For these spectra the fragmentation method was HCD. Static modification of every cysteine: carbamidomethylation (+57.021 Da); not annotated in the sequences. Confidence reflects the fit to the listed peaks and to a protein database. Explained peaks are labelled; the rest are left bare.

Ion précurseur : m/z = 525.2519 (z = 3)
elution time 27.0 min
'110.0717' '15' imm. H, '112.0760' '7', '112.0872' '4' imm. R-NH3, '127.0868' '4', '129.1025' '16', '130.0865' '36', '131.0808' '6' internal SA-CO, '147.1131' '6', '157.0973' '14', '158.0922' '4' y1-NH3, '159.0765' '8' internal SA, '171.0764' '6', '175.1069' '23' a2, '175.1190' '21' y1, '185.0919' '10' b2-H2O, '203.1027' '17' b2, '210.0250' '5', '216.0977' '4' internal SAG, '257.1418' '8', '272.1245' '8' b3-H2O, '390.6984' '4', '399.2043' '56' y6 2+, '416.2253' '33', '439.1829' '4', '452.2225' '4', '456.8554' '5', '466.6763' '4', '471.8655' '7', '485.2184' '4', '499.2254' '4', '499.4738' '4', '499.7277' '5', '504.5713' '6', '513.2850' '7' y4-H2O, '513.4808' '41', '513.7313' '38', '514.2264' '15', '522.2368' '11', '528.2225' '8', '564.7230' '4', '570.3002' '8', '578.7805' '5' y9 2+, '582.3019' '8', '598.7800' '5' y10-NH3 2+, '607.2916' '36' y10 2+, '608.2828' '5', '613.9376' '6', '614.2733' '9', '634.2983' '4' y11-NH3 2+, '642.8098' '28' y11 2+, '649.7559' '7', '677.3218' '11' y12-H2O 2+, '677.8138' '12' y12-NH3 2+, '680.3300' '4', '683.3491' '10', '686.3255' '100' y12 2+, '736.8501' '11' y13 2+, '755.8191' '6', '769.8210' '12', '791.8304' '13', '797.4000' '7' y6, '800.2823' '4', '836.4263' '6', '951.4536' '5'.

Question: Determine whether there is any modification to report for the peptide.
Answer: Nope.

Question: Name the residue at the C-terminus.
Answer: Arginine (R)

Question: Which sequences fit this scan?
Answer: TTSAGIMDHEEARR (near certain)

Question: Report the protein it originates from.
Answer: Small ribosomal subunit protein uS8 (RPS15A, P62244), residues 105 to 118.

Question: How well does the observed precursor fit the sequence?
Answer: The error is +1.5 ppm, given a calculated m/z of 525.2511.